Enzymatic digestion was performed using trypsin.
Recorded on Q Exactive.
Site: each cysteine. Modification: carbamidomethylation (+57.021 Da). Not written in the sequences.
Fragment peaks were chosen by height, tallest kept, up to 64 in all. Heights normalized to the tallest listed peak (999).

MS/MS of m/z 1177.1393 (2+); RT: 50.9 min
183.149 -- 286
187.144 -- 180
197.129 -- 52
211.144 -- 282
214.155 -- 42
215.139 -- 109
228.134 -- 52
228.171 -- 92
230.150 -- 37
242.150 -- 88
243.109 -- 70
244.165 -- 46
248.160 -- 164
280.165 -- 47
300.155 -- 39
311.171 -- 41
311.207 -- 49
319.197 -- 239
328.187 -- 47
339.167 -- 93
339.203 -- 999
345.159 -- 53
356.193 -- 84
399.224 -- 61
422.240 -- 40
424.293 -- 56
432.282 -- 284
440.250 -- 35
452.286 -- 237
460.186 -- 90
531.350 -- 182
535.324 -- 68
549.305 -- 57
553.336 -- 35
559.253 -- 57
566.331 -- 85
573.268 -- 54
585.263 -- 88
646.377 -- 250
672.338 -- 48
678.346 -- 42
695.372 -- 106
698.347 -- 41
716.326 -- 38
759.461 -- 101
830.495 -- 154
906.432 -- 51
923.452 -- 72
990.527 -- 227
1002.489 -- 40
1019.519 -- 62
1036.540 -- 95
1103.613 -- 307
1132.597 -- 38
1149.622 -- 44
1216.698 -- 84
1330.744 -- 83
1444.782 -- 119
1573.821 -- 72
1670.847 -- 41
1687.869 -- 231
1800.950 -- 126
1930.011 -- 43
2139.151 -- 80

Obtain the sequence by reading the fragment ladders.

The precursor at m/z 1177.1393, charge 2+, has a neutral mass of 2352.264 Da.

y series, C-terminal residue first, counted from water plus a proton (19.018):
y2 248.160: +229.142 = a gap that may be K + T (this step gives no order)
y3 319.197: +71.037 = A
y4 432.282: +113.085 = L/I
y5 531.350: +99.068 = V
y6 646.377: +115.027 = D
y7 759.461: +113.084 = L/I
y8 830.495: +71.034 = A
y9 990.527: +160.032 = C(+57.02)
y10 1103.613: +113.086 = L/I
y11 1216.698: +113.085 = L/I
y12 1330.744: +114.046 = N
y13 1444.782: +114.038 = N
y14 1573.821: +129.039 = E
y15 1687.869: +114.048 = N
y16 1800.950: +113.081 = L/I
y? 2139.151: +338.201 = an unread stretch
Gap between the last y ion and the whole peptide (MH+): 214.12 = a gap that may be L/I + T (this step gives no order)

b ions in order from the N-terminus, measured from a proton (1.007):
b2 215.139: +214.132 = a gap that may be L/I + T (this step gives no order)
b? 553.336: +338.197 = an unread stretch

Result: [214.132][338.197]LNENNLLCALDVLA[229.142], incomplete where a mass is shown. Any L could be I.

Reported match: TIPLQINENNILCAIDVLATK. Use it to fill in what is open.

Gap 214.132 -> TI (214.132)
Gap 338.197 -> PLQ (338.195)
Gap 229.142 -> TK (229.143)
Whole peptide: calculated 2352.272 Da, measured 2352.264.

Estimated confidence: 95%
Marked peaks: int(IP-CO) 183.149; a2 187.144; b2-H2O 197.129; int(IP) 211.144; int(LQ-CO) 214.155; b2 215.139; int(IN) 228.134; y2-H2O 230.150; int(LQ) 242.150; y2 248.160; int(AID) 300.155; y3 319.197; int(IDV) 328.187; int(PLQ) 339.203; int(LCA) 345.159; int(QIN) 356.193; int(AIDV) 399.224; y4 432.282; int(IPLQ) 452.286; int(CAID) 460.186; y5 531.350; b5-H2O 535.324; b5 553.336; int(PLQIN) 566.331; y6 646.377; int(PLQINE) 695.372; y7 759.461; y8 830.495; y9 990.527; y10 1103.613; y11 1216.698; y12 1330.744; y13 1444.782; y14 1573.821; y15-NH3 1670.847; y15 1687.869; y16 1800.950; y19 2139.151